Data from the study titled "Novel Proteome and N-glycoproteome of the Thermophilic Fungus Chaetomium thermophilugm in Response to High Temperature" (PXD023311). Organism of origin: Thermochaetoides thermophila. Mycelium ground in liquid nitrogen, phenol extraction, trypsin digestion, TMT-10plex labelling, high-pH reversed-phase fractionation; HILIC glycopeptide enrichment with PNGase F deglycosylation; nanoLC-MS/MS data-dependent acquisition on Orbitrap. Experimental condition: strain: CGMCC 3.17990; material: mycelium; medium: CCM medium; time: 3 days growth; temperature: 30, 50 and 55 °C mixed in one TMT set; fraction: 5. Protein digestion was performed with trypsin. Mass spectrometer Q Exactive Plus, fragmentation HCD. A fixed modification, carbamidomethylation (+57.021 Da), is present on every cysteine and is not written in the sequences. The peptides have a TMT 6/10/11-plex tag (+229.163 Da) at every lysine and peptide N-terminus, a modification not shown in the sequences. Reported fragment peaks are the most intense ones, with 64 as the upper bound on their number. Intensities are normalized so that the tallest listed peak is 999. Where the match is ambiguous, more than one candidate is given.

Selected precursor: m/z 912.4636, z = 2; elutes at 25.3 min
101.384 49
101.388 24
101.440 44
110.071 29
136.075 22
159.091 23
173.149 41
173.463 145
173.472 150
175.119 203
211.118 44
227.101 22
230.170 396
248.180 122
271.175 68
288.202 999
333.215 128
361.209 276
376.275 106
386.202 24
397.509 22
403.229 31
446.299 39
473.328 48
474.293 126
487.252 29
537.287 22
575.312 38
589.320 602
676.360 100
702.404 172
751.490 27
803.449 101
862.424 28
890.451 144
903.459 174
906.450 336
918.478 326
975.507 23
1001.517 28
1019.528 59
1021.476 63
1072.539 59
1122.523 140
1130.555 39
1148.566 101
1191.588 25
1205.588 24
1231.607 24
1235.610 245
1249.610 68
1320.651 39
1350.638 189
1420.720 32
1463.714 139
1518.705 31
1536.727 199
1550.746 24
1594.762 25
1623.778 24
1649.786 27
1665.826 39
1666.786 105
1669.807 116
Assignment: MIDITDTETATDLR - high, 99%
Modifications: only the fixed ones | Calculated monoisotopic mass: 1822.9185 Da | Error: -3.2 ppm | Matched intensity: 77% | Bond coverage: 13 of 13 | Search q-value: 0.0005 | Source protein: mitogen-activated protein kinase (CTHT_0016570, G0S2A7) | Protein's organism: Chaetomium thermophilum
Peaks accounted for: 175.12: y1 | 230.17: whole tag | 271.18: y2-NH3 | 288.20: y2 | 333.22: a1 | 361.21: b1 | 386.20: y3-NH3 | 403.23: y3 | 446.30: a2 | 474.29: b2 | 487.25: y4-NH3 | 575.31: y5 | 589.32: b3 | 676.36: y6 | 702.40: b4 | 803.45: b5 | 903.46: precursor-H2O^2 | 906.45: y8 | 918.48: b6 | 1001.52: b7-H2O | 1019.53: b7 | 1021.48: y9 | 1122.52: y10 | 1130.56: b8-H2O | 1148.57: b8 | 1231.61: b9-H2O | 1235.61: y11 | 1249.61: b9 | 1320.65: b10 | 1350.64: y12 | 1463.71: y13 | 1518.71: b12-H2O | 1536.73: b12